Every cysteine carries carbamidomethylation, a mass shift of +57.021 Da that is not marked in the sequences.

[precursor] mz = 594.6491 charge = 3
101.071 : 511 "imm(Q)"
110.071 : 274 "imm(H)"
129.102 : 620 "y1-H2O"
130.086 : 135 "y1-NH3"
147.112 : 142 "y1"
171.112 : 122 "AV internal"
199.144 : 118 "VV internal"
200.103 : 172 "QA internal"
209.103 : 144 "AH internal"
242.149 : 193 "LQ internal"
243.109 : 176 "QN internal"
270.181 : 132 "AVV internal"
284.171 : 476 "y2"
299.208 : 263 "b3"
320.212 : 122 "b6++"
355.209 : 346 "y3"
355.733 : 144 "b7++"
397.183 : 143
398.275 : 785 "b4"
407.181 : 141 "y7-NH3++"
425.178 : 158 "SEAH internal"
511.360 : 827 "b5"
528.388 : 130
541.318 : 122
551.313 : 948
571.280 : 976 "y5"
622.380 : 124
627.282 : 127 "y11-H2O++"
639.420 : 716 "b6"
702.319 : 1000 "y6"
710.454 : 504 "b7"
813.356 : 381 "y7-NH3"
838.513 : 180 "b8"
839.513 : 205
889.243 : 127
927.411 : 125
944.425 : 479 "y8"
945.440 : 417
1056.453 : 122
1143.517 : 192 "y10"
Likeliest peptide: KAVVLQAQNQMSEAHK 99%
Chemical formula: C75H128N24O24S
Monoisotopic mass: 1780.9254 Da
Error: +0.0 ppm
Intensity explained: 81%
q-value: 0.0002
Neutral mass: 1780.925 Da
Stretches of unproven order: K1-V3, N9-Q10, S12-E13

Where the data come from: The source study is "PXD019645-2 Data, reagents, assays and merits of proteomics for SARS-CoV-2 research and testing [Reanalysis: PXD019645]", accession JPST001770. Cell line proteomes, deep-scale with peptide fractionation; LC-MS/MS on an Orbitrap Fusion Lumos; reanalysed with MaxQuant. Proteins were digested with trypsin. Instrument used: Orbitrap Fusion Lumos.